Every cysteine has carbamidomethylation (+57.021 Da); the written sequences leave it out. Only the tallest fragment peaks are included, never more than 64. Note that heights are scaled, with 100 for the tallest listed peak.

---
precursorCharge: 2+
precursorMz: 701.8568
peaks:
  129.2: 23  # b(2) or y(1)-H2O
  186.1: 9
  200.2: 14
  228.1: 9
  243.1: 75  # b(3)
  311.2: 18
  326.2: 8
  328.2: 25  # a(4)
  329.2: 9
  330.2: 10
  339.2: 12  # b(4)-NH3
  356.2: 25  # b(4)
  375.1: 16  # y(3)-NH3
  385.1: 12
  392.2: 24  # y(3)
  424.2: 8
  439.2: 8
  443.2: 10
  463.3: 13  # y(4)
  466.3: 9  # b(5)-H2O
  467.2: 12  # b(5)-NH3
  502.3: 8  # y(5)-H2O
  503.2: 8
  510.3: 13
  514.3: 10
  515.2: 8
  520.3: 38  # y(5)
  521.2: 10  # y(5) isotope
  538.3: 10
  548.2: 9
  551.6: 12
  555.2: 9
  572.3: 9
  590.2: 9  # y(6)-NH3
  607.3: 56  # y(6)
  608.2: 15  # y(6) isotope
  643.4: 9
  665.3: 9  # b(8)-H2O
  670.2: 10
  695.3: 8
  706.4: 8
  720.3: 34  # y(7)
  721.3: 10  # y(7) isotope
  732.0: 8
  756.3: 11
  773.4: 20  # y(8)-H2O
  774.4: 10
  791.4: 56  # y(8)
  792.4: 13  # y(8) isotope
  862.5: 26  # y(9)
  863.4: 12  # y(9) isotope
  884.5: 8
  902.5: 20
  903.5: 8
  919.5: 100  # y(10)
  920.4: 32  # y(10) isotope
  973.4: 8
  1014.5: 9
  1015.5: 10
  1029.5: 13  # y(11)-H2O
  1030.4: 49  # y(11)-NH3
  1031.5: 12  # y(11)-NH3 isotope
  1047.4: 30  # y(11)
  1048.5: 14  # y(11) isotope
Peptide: GANLQGAALSGANMK (very high)
Modified residues: none
Monoisotopic mass: 1401.7034 Da
Explained intensity: 71%
Backbone bonds with an ion: 10 of 14
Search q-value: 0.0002
From protein: Pentapeptide repeat (Tery_4112, Q10XA4)
Location: 175-189
Measured neutral mass: 1401.699 Da

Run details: organism=Trichodesmium erythraeum IMS101. The sample: strain: IMS101. Digestion protease: trypsin. Source instrument: Orbitrap Fusion. Fragments were measured at unit resolution, so match them within 0.5 m/z.